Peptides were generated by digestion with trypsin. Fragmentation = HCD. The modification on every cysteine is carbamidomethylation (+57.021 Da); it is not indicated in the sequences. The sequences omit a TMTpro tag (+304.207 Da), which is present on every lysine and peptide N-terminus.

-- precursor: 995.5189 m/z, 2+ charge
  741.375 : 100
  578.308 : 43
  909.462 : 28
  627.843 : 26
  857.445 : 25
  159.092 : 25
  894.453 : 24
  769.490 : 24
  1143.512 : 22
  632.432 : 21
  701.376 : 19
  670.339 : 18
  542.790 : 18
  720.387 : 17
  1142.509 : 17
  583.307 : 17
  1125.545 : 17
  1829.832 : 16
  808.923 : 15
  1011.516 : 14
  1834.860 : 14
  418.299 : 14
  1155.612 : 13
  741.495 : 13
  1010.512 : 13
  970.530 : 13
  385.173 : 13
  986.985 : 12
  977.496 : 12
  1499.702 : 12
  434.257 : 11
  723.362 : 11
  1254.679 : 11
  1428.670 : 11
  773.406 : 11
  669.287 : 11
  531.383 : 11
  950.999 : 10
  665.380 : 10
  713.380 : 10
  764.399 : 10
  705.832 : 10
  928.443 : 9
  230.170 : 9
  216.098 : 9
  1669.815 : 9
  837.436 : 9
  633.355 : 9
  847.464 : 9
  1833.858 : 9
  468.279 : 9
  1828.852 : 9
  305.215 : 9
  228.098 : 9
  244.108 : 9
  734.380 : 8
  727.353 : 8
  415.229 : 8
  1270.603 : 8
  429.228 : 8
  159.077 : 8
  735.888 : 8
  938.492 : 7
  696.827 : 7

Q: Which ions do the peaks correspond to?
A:
b9 2+ 578.31
b10 2+ 627.84
b5 857.45
b16 2+ 894.45
b11 2+ 701.38
y15-H2O 2+ 670.34
b4 720.39
b14 2+ 808.92
b9 1155.61
b6 970.53
b1 434.26
b10 1254.68
b13 2+ 773.41
b17 2+ 951.00
b13-H2O 2+ 764.40
int SGA 216.10
b15 2+ 837.44
b3 633.36
intact tag 305.22
b12-H2O 2+ 735.89

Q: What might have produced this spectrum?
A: EQASHLGGAVFSGAGNIA
ID confidence: near certain

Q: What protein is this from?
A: Beta-synuclein (Sncb, Q91ZZ3), residues 60 to 77.

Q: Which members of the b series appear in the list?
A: b1, b3, b4, b5, b6, b9, b10, b11, b13, b14, b15, b16 and b17.

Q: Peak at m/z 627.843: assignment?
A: Ion: b10 2+. m/z: 627.843. Corresponds to the first 10 residues (EQASHLGGAV), charge 2+.